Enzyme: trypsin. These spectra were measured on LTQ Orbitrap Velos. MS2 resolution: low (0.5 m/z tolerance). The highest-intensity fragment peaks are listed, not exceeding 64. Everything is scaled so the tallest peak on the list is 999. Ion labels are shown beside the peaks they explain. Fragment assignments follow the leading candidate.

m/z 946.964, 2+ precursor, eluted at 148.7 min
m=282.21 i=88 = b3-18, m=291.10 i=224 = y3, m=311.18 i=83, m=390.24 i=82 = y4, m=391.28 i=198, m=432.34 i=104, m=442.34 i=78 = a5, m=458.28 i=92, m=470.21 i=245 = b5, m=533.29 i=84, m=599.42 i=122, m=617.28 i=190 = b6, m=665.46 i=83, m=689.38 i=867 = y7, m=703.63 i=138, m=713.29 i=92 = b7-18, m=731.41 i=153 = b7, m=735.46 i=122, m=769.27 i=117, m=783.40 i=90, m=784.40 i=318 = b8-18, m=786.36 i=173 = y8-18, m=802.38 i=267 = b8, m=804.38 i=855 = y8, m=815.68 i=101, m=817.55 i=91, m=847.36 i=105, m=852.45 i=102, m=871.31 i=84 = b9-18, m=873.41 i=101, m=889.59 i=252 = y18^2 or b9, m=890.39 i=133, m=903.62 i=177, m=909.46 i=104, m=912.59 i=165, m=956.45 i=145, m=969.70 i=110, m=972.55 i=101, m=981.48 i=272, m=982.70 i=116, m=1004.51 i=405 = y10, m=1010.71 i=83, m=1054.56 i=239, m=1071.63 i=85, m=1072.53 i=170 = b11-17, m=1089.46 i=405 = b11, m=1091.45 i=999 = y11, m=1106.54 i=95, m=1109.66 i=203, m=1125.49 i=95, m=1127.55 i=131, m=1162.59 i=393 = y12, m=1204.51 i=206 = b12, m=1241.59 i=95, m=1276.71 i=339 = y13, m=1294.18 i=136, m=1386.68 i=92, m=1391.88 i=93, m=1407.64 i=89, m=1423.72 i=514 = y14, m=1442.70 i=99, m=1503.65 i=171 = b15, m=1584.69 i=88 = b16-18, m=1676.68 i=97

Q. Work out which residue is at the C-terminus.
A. Lysine, written K.

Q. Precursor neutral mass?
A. M = (m/z − 1.00728) × 2 = 1891.913 Da.

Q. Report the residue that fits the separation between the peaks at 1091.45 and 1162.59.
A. Peak-to-peak difference 71.14; matches alanine (A), residue mass 71.04.

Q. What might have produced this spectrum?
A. DPSGLFNASTVDPAMVSGK - 99%

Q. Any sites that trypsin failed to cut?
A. Zero missed sites.

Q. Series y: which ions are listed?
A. y3, y4, y7, y8, y10, y11, y12, y13 and y14.

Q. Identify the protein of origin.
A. Uncharacterized protein (LdCL_320008500, A0A3Q8ICW8), residues 278 to 296 (other genes whose proteins hold it: 4).